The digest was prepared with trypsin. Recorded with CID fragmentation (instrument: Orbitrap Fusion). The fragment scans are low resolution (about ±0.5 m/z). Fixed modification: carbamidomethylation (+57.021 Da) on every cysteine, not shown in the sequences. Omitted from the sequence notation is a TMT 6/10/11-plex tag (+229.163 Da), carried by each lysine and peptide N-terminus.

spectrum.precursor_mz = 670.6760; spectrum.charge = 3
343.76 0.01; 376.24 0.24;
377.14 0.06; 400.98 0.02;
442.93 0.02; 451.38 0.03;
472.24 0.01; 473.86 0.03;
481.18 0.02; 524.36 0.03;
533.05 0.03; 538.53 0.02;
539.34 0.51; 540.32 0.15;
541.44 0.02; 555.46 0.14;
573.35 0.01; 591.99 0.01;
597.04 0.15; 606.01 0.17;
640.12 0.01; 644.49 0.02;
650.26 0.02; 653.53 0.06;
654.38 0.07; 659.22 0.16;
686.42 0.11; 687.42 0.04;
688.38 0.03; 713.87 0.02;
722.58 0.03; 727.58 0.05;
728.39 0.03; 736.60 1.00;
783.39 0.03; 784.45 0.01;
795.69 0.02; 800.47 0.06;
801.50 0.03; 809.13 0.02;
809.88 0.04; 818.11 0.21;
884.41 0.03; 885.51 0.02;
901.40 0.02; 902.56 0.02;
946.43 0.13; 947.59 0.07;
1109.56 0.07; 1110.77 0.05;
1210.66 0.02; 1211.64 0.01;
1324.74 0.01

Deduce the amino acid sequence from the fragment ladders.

The precursor's neutral mass is 2009.006 Da, given m/z 670.6760 and charge 3+.

Series: y; read from: C-terminus; start: water plus a proton (19.018):
y1 376.24: +357.22 = K(+229.16)
y2 539.34: +163.10 = Y
y3 686.42: +147.08 = F
y4 800.47: +114.05 = N
Gap from the last y ion to MH+: 1209.54 = a gap, not read here

b-ion ladder, read starting at the N-terminus, from a single proton (1.007):
b 573.35: +572.34 = a gap, not read here
b 688.38: +115.03 = D
b 946.43: +258.05 = a gap consistent with E + E
b 1109.56: +163.13 = Y
b 1210.66: +101.10 = T

Combined: <gap 572.34>D<gap 258.05>YTNFYK. These steps give only the mass of each gap.

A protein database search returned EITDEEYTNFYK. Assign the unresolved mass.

- (tmt)-EIT: calculated 572.337, observed 572.34
- EE: calculated 258.085, observed 258.05
Calculated mass 2009.004 Da; observed 2009.006 Da.

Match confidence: 0.99
Fragment ions:
376.24 → y1
377.14 → y1 13C
400.98 → y4++
451.38 → y5++
473.86 → b6++
533.05 → y6++
539.34 → y2
540.32 → y2 13C
555.46 → b7++
573.35 → b3
597.04 → b8-H2O++ or y7++
606.01 → b8++
686.42 → y3
687.42 → y3 13C
688.38 → b4
736.60 → b10++
783.39 → y4-NH3
784.45 → y4-NH3 13C
800.47 → y4
801.50 → y4 13C
818.11 → b11++
884.41 → y5-NH3
885.51 → y5-NH3 13C
946.43 → b6
947.59 → b6 13C
1109.56 → b7
1210.66 → b8
1211.64 → b8 13C